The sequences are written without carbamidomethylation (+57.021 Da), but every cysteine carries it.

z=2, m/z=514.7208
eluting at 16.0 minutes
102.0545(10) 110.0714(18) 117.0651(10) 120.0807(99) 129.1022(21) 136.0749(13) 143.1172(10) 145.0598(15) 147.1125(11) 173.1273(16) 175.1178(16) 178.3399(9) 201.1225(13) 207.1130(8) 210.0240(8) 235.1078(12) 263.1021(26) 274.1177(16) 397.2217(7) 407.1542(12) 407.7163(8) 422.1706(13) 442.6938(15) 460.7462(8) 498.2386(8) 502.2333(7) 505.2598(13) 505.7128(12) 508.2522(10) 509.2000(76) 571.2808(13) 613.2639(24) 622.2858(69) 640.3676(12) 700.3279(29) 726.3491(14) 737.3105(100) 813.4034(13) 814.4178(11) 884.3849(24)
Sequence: GSFDISCDK (0.99)
Calculated monoisotopic mass: 1027.4281 Da | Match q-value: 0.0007 | From protein: Cathelicidin antimicrobial peptide (CAMP, P49913) | Position in protein: 119-127 | Order not shown by the fragments: G1-S2, C7-D8
Fragment annotation: 117.0651 = a2 | 120.0807 = imm(F) | 129.1022 = y1-H2O | 145.0598 = b2 | 147.1125 = y1 | 173.1273 = internal-IS-CO | 201.1225 = internal-IS | 207.1130 = internal-SF-CO | 235.1078 = internal-SF | 263.1021 = internal-FD | 274.1177 = b3-H2O | 407.1542 = b4 | 422.1706 = y3 | 442.6938 = y7++ | 502.2333 = b5-H2O | 505.7128 = prec-H2O++ | 509.2000 = y4 | 622.2858 = y5 | 737.3105 = y6 | 884.3849 = y7
Likely also present: RTSPEELLNDHAR (3+, m/z 513.26): 175.1178 = y1 | 498.2386 = y4 | 571.2808 = b5 | 700.3279 = b6 | 813.4034 = b7

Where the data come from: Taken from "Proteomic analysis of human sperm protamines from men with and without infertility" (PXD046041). Organism(s): Homo sapiens. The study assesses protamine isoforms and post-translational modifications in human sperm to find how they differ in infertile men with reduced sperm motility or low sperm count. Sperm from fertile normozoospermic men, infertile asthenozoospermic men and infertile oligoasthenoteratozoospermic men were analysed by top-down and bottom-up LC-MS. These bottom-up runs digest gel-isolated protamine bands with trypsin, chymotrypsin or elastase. The sample: material: sperm; extract: acid-extracted protamines, gel bands of protamine 1 and 2. The digest was prepared with trypsin. Measured on Orbitrap Fusion Lumos.